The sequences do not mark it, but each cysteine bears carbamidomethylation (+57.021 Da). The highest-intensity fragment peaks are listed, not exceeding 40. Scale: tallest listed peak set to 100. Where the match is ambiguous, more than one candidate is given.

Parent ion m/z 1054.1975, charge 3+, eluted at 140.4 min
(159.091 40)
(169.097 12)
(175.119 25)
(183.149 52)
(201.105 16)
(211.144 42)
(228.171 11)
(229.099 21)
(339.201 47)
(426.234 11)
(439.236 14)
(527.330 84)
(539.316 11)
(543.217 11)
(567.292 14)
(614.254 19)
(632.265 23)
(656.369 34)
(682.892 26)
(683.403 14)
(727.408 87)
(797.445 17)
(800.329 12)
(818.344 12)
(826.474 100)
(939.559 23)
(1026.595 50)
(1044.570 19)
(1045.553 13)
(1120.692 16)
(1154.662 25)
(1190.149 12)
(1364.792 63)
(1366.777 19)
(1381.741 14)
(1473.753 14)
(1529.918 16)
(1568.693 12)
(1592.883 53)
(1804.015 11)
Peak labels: 159.09 -> imm W, 169.10 -> internal PA, 175.12 -> y1, 183.15 -> internal PL-CO, 201.11 -> internal PM-CO, 211.14 -> internal PL, 229.10 -> internal PM, 339.20 -> internal PLQ, 426.23 -> internal PLQS, 439.24 -> internal PLPM, 527.33 -> y5, 539.32 -> internal PLQSL, 543.22 -> b5-H2O, 567.29 -> internal PMPLQ, 614.25 -> b6-H2O, 632.27 -> b6, 656.37 -> y6, 682.89 -> y13^2, 727.41 -> y7, 800.33 -> b7-H2O, 818.34 -> b7, 826.47 -> y8, 939.56 -> y9, 1026.60 -> y10, 1154.66 -> y11, 1364.79 -> y13, 1568.69 -> b15, 1592.88 -> y15
Match: SAWTDAWEADGPAPLPMPLQSLVAEPALAR (0.90)
PTMs: none
Elemental formula: C143H218N36O43S
Theoretical neutral mass: 3159.5699 Da
Mass error: +0.2 ppm
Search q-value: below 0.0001
Species: Ruegeria pomeroyi
Neutral mass: 3159.571 Da
Order taken from the database: S1-A6, E8-L15, P16-M17, P18-L19, P26-A29

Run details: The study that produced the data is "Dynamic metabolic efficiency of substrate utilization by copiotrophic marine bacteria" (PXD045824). The study's record names Alteromonas macleodii and Ruegeria pomeroyi DSS-3. Recorded for this sample: strain: DSS-3; material: cells; medium: glucose + acetate. The protease used was trypsin. The mass spectrometer was Orbitrap Fusion.